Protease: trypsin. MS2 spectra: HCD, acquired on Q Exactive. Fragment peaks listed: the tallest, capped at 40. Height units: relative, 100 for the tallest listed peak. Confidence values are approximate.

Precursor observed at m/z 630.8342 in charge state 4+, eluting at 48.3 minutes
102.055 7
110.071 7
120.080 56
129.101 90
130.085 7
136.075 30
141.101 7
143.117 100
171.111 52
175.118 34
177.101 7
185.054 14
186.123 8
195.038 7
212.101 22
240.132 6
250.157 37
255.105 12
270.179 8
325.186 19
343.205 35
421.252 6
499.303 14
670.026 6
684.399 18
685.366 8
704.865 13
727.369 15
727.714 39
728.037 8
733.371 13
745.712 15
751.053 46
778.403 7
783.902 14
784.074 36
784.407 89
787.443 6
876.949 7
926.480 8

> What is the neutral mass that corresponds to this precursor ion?
From (m/z − 1.00728) × 4 we get 2519.308 Da.

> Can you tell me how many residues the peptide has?
It contains 24 residues.

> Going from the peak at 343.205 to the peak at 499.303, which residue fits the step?
Observed 156.098, residue mass 156.101, matched to arginine (R).

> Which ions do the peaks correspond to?
* 175.118 = y1
* 343.205 = y3
* 499.303 = y4
* 250.157 = y4^2
* 421.252 = y7^2
* 704.865 = y12^2
* 733.371 = y13^2
* 783.902 = y14^2
* 876.949 = y16^2
* 926.480 = y17^2
* 670.026 = y18^3
* 727.369 = y20^3
* 751.053 = y21^3
* 784.074 = y22^3
* 171.111 = b2
* 270.179 = b3
* 143.117 = a2
* 102.055 = imm. E
* 120.080 = imm. F
* 784.407 = y22^3 iso1

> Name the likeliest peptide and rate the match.
AVVAGDRVSVTGFGSFEKVDRPAR (confidence 0.99)

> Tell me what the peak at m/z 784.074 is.
The identity of the m/z 784.074 peak is y22^3: the last 22 residues (VAGDRVSVTGFGSFEKVDRPAR), charge 3+.